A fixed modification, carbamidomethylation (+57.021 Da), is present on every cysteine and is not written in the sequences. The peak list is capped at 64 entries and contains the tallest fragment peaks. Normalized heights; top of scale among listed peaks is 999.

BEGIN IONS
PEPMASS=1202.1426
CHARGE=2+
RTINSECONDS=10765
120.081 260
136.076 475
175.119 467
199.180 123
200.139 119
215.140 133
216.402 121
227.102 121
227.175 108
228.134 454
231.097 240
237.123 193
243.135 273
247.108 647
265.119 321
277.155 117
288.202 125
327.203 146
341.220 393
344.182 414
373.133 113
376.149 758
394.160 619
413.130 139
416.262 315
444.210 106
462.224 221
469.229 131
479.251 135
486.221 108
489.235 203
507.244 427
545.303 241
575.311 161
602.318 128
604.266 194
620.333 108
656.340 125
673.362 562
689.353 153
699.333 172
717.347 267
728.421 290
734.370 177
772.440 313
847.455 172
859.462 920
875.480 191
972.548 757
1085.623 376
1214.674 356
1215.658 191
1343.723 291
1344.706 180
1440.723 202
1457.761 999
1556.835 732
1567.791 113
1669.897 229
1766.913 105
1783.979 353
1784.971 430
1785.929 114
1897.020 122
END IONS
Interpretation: YTELLNLVNEEILSVQEQLR
Estimated confidence: 99%
Also possible: none close
Modifications: none
Intensity explained: 80%
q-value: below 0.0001
Source protein: Cell division protein FtsA (ftsA, B4F107)
Protein's organism: Proteus mirabilis
Neutral mass: 2402.271 Da
Stretches of unproven order: Y1-T2
Interpreted peaks: 1457.76 y_12, 859.46 y_7, 376.15 b_3-H2O, 972.55 y_8, 1556.84 y_13, 247.11 b_2-H2O, 394.16 b_3, 673.36 y_5, 136.08 imm Y, 175.12 y_1, 228.13 int. LN, 507.24 b_4, 344.18 int. TEL, 341.22 int. LLN, 1085.62 y_9, 1214.67 y_10, 265.12 b_2, 416.26 y_3, 772.44 y_6, 1343.72 y_11, 243.14 int. EL, 717.35 b_6-NH3, 545.30 y_4, 231.10 int. TE, 1669.90 y_14, 489.24 b_4-H2O, 1440.72 y_12-NH3, 237.12 a_2, 734.37 b_6, 847.46 b_7, 327.20 int. NLV, 479.25 a_4, 215.14 int. EL-CO, 602.32 b_5-H2O, 288.20 y_2, 656.34 y_5-NH3, 199.18 int. LL-CO, 1897.02 y_16, 200.14 int. LN-CO, 373.13 int. NEE, 227.18 int. LL, 486.22 int. NEEI, 620.33 b_5, 444.21 int. SVQE, 1766.91 y_15-NH3

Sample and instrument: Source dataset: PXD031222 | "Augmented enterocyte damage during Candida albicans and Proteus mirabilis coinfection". Organisms in this study: Candida albicans and Proteus mirabilis HI4320. Cleaved with trypsin. Measured on Q Exactive HF.